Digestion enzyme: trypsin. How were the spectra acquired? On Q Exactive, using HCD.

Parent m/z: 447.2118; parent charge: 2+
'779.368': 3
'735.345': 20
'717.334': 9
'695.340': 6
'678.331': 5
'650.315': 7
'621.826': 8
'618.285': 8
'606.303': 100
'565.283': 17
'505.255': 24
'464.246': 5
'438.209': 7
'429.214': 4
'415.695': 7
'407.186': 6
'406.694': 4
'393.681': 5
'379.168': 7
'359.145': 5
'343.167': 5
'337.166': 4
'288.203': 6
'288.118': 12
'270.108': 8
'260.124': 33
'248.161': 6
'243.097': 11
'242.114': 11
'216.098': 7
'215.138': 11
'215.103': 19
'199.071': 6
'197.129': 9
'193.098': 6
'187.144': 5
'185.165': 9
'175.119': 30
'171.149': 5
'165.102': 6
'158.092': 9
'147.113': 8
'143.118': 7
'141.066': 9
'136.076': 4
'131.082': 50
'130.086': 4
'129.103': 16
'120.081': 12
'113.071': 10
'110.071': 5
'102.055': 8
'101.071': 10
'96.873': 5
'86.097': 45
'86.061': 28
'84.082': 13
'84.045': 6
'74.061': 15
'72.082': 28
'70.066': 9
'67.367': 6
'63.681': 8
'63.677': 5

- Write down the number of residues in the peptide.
  Its length is 7 residues.

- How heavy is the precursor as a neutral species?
  Taking the proton mass 1.00728 off the m/z and then multiplying by 2 gives 892.409 Da.

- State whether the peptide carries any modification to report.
  Yes. Modification list: carbamidomethylation on the N-terminus and carbamidomethylation on C5.

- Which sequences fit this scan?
  [Carbamidomethyl]-TETGC[Carbamidomethyl]LR
Est. probability: 0.85
Could also be: another sequence or form - 0.15

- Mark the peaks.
  175.12 -> y_1, 288.20 -> y_2, 505.26 -> y_4, 606.30 -> y_5, 735.35 -> y_6, 288.12 -> b_2, 158.09 -> y_1-NH3, 717.33 -> y_6-H2O, 270.11 -> b_2-H2O, 131.08 -> a_1, 260.12 -> a_2, 438.21 -> precursor-H2O++, 74.06 -> T immonium, 84.05 -> E-H2O immonium, 86.10 -> L/I immonium, 102.06 -> E immonium